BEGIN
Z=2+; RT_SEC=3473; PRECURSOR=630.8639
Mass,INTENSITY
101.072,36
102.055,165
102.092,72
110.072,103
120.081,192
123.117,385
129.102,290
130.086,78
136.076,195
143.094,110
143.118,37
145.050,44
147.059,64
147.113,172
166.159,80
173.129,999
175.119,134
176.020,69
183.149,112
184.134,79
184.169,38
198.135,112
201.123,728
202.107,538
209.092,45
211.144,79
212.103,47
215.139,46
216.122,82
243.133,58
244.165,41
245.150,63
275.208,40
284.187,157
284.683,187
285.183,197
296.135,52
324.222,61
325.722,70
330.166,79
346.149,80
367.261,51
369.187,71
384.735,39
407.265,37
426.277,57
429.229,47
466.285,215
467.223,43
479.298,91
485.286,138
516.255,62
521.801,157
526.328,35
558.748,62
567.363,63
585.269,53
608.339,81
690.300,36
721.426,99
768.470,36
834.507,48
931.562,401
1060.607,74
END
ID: SLEPLLEGFKK
Match probability: 0.99
Modified residues: none
Error: +0.6 ppm
Intensity explained: 51%
Cleavages seen: 8 of 10
From protein: Elongation factor 3 (Esi_0003_0273, D7FW62)
Protein's organism: Ectocarpus siliculosus
Measured neutral mass: 1259.713 Da
Order not shown by the fragments: S1-L2, G8-F9
Interpreted peaks: E immonium 102.06, F immonium 120.08, y1-H2O 129.10, y1-NH3 130.09, y1 147.11, a2 173.13, PL-CO internal 183.15, b2 201.12, PL internal 211.14, LE-CO internal 215.14, LE internal 243.13, y2 275.21, b3 330.17, y8^2 466.29, y4 479.30, y9-H2O^2 521.80, y5 608.34, y6 721.43, y7 834.51, y8 931.56, y9 1060.61

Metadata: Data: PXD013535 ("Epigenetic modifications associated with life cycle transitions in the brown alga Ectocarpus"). Source organism: Ectocarpus siliculosus. Sample conditions: strain: Ec32; material: histones from isolated nuclei; extract: acid-extracted histones, SDS-PAGE gel band, protease digest. The digesting enzyme was trypsin. The mass spectrometer used was Q Exactive HF-X, with HCD as the fragmentation method.